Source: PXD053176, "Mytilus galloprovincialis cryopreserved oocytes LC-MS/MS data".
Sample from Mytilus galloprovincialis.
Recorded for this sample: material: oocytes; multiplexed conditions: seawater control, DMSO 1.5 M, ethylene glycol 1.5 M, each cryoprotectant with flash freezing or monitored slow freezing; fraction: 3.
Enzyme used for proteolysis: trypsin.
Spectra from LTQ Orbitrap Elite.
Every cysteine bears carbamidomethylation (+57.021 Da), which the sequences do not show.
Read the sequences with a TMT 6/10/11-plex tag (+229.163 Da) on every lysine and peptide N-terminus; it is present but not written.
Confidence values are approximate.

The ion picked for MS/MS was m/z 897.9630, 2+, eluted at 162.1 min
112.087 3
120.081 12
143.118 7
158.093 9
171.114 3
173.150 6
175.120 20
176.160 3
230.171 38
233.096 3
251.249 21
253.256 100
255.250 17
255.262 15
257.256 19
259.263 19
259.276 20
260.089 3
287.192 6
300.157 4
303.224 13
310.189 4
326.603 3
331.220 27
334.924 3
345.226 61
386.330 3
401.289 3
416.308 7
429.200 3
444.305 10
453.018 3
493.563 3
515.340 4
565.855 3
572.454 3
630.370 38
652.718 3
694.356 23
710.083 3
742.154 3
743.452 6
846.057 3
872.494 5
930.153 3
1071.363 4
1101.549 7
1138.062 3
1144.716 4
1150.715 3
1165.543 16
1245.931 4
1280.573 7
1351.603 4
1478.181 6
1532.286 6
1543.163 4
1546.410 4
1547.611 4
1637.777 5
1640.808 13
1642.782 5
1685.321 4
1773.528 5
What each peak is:
mz,ion
112.09,Imm-R-NH3
120.08,Imm-F
158.09,y1-NH3
175.12,y1
230.17,tag ion
260.09,int. SDG
300.16,int. IAD
303.22,a1
331.22,b1
345.23,y3
416.31,a2
429.20,int. ADLE
444.31,b2
515.34,b3
630.37,b4
694.36,y6
743.45,b5
872.49,b6
1101.55,b8
1165.54,y10
1280.57,y11
1351.60,y12
Match: TIADLENDFSDGLR
Confidence in the match: 90%
Alternative assignments: -
Mods: only the fixed ones; Monoisotopic mass: 1793.8998 Da; Precursor mass error: +6.5 ppm; Bond coverage: 9 of 13; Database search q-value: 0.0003; Order not shown by the fragments: N7-D8, F9-D11, G12-L13